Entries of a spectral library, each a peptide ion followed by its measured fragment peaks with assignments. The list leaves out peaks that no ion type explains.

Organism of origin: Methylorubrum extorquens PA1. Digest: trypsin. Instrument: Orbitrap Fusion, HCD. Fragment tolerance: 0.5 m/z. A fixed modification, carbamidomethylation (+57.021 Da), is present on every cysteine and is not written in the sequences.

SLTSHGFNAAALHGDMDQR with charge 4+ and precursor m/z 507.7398
'110.18' '0.044' imm. H | '173.08' '1.000' a2+ | '201.11' '0.185' b2+ | '303.22' '0.658' y2+ | '418.29' '0.162' y3+ | '429.74' '0.334' y7++ |
'547.49' '0.463' y15+++ | '549.37' '0.059' y4+ | '583.43' '0.058' b6+ | '592.99' '0.135' y11++ | '610.32' '0.379' y17+++ | '721.50' '0.328' y6+ |
'722.54' '0.082' y6+ 13C | '723.71' '0.138' y13++ | '752.02' '0.231' y14++ | '858.49' '0.167' y7+ | '971.50' '0.078' y8+
Confidence: confident

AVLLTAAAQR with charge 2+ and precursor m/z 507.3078
'143.05' '0.458' a2+ | '171.03' '0.462' b2+ | '284.23' '0.449' b3+ | '303.24' '0.029' y2+ | '369.31' '0.033' a4+ | '374.36' '0.084' y3+ |
'397.25' '0.049' b4+ | '413.28' '0.239' y8-H2O++ | '428.35' '0.061' y4-NH3+ | '445.29' '0.245' y4+ | '446.35' '0.023' y4+ 13C | '516.40' '0.329' y5+ |
'517.48' '0.042' y5+ 13C | '599.44' '0.023' y6-H2O+ | '617.47' '1.000' y6+ | '618.49' '0.137' y6+ 13C | '712.55' '0.040' y7-H2O+ | '713.61' '0.018' y7-H2O+ 13C |
'730.52' '0.413' y7+ | '731.52' '0.094' y7+ 13C | '843.66' '0.296' y8+ | '844.62' '0.069' y8+ 13C
Confidence: confident

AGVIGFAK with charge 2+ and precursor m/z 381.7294
'120.21' '0.214' imm. F | '129.11' '0.514' b2+ | '147.11' '0.312' y1+ | '200.14' '0.143' a3+ or y2-H2O+ | '218.08' '0.506' y2+ | '228.16' '0.257' b3+ |
'365.28' '0.154' y3+ | '366.21' '0.052' y3+ 13C | '398.35' '0.021' b5+ | '422.25' '1.000' y4+ | '423.34' '0.395' y4+ 13C | '535.48' '0.730' y5+ |
'536.44' '0.349' y5+ 13C | '634.51' '0.060' y6+
Confidence: confident

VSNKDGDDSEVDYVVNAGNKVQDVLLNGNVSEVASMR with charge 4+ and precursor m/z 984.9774
'187.09' '0.125' b2+ | '306.19' '0.205' y2+ | '393.20' '0.349' y3+ | '464.24' '0.918' y4+ | '563.29' '0.297' y5+ | '582.47' '0.156' y11++ |
'631.27' '0.242' b12++ | '638.96' '0.214' y12++ | '692.47' '0.140' y6+ | '712.76' '0.239' b13++ | '736.03' '0.319' b21+++ | '779.47' '0.683' y7+ |
'817.32' '0.422' b23+++ | '868.92' '0.107' b16++ | '878.57' '0.184' y8+ | '904.74' '0.317' b17++ | '1053.95' '0.683' b20++ | '1103.86' '1.000' b21++ |
'1163.71' '0.456' y11+ | '1164.73' '0.104' y11+ 13C | '1168.01' '0.320' b22++ | '1225.19' '0.409' b23++ | '1322.27' '0.106' b25-H2O++ | '1331.31' '0.257' b25++
Confidence: confident

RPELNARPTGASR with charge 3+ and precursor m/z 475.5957
'157.08' '0.138' y1-H2O+ | '175.11' '0.141' y1+ | '294.86' '0.129' y6++ | '383.28' '0.056' b3+ | '419.43' '0.385' b7++ | '491.44' '0.042' y5+ |
'496.49' '0.069' b4+ | '522.04' '0.293' y10++ | '582.57' '0.131' b11++ | '588.45' '0.446' y6+ | '589.41' '0.112' y6+ 13C | '610.51' '0.095' b5+ |
'626.15' '0.233' b12++ or y12-H2O++ | '635.16' '1.000' y12++ | '681.59' '0.060' b6+ | '682.43' '0.021' b6+ 13C
Confidence: confident